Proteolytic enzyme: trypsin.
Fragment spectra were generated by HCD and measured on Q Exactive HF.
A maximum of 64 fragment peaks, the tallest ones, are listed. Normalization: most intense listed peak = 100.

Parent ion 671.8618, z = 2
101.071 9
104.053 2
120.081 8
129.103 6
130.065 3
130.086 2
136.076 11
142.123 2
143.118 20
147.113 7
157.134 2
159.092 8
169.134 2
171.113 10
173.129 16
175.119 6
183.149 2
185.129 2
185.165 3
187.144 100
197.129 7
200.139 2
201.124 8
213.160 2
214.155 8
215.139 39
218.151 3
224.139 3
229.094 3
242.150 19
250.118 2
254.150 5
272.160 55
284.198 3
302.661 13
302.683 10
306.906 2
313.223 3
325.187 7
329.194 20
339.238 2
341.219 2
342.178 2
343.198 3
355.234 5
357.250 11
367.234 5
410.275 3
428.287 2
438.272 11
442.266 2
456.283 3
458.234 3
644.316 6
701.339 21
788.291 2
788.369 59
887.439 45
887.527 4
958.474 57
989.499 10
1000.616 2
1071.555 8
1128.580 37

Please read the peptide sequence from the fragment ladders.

Precursor m/z 671.8618, charge 2+, neutral mass 1341.709 Da.

y-ion ladder, read starting at the C-terminus, from H2O plus a proton (19.018):
y1 175.119: +156.101 = R
y3 329.194: +154.075 = a gap that fits G + P (order open)
y4 458.234: +129.040 = E
y5 644.316: +186.082 = W
y6 701.339: +57.023 = G
y7 788.369: +87.030 = S
y8 887.439: +99.070 = V
y9 958.474: +71.035 = A
y11 1128.580: +170.106 = a gap that fits A + V, or G + L/I (order open)
Spacing between the final y ion and MH+: 214.14 = a gap that fits L/I + T (order open)

b series, read from the N-terminus, beginning at a proton (1.007):
b2 215.139: +214.132 = a gap that fits L/I + T (order open)
b3 272.160: +57.021 = G
b5 456.283: +184.123 = a gap that fits A + L/I (order open)
b 1071.555: +615.272 = a gap that this step does not resolve
Whole peptide (MH+, less water) minus the last b ion: 253.15 = a gap that fits P + R (order open)

Joining the ladders at b 272.160 and y 958.474: 113.09 = L/I
Joining the ladders at b 1071.555 and y 329.194: 57.03 = G
Joining the ladders at b 1071.555 and y 175.119: 97.05 = P

Reading, N- to C-terminus: [214.132 Da]GLAVSGWEGPR (unresolved stretches are given as masses). Read L as L or I.

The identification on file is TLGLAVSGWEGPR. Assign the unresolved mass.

214.132 Da is TL, whose residues add up to 214.132.
The peptide's calculated mass is 1341.704 Da.

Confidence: 0.99
Ion assignments:
m/z 143.118: LG-CO internal
m/z 157.134: LA-CO internal
m/z 159.092: W immonium
m/z 171.113: LG internal
m/z 175.119: y1
m/z 185.129: LA internal
m/z 187.144: a2
m/z 197.129: b2-H2O
m/z 215.139: b2
m/z 242.150: GLA internal
m/z 254.150: b3-H2O
m/z 272.160: b3
m/z 284.198: LGL internal
m/z 329.194: y3
m/z 341.219: GLAV internal
m/z 355.234: LGLA internal
m/z 367.234: b4-H2O
m/z 428.287: a5
m/z 438.272: b5-H2O
m/z 456.283: b5
m/z 458.234: y4
m/z 644.316: y5
m/z 701.339: y6
m/z 788.369: y7
m/z 887.439: y8
m/z 958.474: y9
m/z 1071.555: b11
m/z 1128.580: y11